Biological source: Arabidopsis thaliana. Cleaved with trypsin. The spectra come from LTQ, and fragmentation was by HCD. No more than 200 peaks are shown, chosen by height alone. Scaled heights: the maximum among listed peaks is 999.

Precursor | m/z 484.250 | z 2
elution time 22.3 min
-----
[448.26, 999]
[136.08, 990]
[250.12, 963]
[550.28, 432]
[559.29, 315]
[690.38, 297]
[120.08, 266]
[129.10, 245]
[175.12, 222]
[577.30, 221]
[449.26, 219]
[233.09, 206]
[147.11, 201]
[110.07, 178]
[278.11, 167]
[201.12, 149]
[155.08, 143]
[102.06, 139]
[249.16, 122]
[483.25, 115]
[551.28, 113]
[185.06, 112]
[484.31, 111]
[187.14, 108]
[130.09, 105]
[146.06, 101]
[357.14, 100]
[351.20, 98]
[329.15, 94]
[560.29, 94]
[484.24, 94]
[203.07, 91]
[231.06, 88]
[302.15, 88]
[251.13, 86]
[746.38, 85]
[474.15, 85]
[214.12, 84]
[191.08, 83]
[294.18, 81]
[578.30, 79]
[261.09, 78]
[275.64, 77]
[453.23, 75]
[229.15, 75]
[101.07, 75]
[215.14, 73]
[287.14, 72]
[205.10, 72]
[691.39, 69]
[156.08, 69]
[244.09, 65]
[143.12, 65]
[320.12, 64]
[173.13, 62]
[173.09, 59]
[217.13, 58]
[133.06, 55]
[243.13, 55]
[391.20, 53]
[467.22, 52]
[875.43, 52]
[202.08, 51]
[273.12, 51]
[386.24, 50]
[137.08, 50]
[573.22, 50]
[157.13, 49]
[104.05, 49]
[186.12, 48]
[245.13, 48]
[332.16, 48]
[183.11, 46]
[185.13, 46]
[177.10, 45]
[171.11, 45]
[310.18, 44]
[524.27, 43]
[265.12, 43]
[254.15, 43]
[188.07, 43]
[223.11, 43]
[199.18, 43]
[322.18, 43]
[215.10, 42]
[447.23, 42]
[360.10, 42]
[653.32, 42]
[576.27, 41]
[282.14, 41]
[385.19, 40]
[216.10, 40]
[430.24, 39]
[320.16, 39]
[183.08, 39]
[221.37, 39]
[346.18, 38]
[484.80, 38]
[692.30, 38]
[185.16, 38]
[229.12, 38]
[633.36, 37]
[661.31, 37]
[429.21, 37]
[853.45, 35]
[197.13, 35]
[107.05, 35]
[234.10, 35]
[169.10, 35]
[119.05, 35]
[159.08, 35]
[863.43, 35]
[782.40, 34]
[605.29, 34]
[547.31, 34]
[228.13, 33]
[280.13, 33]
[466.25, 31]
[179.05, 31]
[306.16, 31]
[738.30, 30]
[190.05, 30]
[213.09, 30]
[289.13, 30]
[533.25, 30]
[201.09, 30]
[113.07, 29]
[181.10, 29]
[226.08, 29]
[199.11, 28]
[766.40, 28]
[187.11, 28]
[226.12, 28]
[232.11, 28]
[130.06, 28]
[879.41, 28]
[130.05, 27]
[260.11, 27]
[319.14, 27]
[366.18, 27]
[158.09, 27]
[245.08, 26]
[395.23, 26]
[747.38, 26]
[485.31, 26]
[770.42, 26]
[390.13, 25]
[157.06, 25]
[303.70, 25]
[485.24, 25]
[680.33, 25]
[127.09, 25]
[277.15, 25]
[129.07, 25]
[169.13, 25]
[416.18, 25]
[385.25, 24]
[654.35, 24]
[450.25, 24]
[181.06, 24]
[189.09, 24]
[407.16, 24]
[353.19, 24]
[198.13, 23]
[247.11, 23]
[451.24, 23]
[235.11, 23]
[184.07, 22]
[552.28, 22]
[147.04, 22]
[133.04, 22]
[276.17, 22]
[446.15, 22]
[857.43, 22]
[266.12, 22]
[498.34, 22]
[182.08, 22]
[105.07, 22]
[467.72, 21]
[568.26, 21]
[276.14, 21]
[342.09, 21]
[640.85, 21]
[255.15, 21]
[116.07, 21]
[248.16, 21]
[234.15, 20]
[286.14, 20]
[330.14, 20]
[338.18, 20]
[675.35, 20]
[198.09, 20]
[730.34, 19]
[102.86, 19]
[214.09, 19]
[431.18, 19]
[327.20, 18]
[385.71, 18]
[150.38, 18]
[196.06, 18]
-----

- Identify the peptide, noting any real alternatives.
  {"NYIEPGFK": "very strong"}

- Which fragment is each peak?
  y1 +K at 147.11 | y2 +F at 294.18 | y3 +G at 351.20 | y4 +P at 448.26 | y5 +E at 577.30 | y6 +I at 690.38 | y7 +Y at 853.45 | b2 +NY at 278.11 | b3 +I at 391.20 | y1-H2O at 129.10 | y1-NH3 at 130.09 | y2-NH3 at 277.15 | y4-H2O at 430.24 | y5-H2O at 559.29 | b2-H2O at 260.11 | b2-NH3 at 261.09 | a2 at 250.12 | internal-PG-CO at 127.09 | internal-PG at 155.08 | internal-GF-CO at 177.10 | internal-GF at 205.10 | internal-IE-CO at 215.14 | internal-IE at 243.13 | internal-PGF at 302.15 | E immonium at 102.06 | F immonium at 120.08 | Y immonium at 136.08 | Y immonium iso1 at 137.08 | y4 iso1 at 449.26 | y5-H2O iso1 at 560.29 | y5 iso1 at 578.30 | y6 iso1 at 691.39